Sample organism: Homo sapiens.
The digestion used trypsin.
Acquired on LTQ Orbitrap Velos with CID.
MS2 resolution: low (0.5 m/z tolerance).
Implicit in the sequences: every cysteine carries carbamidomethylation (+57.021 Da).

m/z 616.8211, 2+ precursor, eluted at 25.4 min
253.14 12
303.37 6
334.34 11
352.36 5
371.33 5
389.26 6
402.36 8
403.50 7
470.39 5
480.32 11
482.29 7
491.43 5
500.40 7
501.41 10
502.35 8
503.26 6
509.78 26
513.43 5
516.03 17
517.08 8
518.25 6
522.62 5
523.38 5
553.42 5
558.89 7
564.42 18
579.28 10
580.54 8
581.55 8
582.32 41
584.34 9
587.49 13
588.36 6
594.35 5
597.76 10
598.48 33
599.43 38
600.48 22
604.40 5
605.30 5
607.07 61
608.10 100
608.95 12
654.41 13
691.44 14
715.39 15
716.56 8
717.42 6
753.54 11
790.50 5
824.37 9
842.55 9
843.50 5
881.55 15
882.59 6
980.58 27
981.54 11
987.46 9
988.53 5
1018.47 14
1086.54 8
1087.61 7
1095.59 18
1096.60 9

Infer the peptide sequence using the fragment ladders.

Precursor m/z 616.8211 at 2+ works out to 1231.628 Da neutral mass.

Starting from water plus a proton (19.018), the y series reads from the C-terminus:
y? 654.41: +635.39 = a stretch of undetermined residues
y? 753.54: +99.13 = V
y? 881.55: +128.01 = K/Q
y? 980.58: +99.03 = V
y? 1095.59: +115.01 = D
Going from the last y ion to the whole peptide (MH+): 137.04 = H

b series (read from the N-terminus; start 1.007, a proton):
b2 253.14: +252.13 = a gap (could be D + H, in either order)
b3 352.36: +99.22 = V
b5 579.28: +226.92 = a gap (could be A + R, or K/Q + V, or L/I + N, in either order)
b? 824.37: +245.09 = a gap (could be M + N, in either order)
b? 987.46: +163.09 = Y
b? 1086.54: +99.08 = V
Remaining mass between the last b ion and MH+ - H2O: 128.08 = K/Q

That gives HDV(K/Q)V<gap 245.09>YV(K/Q); these steps do not settle the rest.

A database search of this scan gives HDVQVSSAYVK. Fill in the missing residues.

245.09 = SSA (calculated 245.101)
The whole peptide comes to 1231.620 Da, against 1231.628 measured.

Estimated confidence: 0.99
Annotation:
mz,ion
253.14,b2
352.36,b3
480.32,b4 or y4
579.28,b5
608.10,prec-H2O++
654.41,y6
753.54,y7
824.37,b8
881.55,y8
882.59,y8 isotope
980.58,y9
981.54,y9 isotope
987.46,b9
988.53,b9 isotope
1086.54,b10
1087.61,b10 isotope
1095.59,y10
1096.60,y10 isotope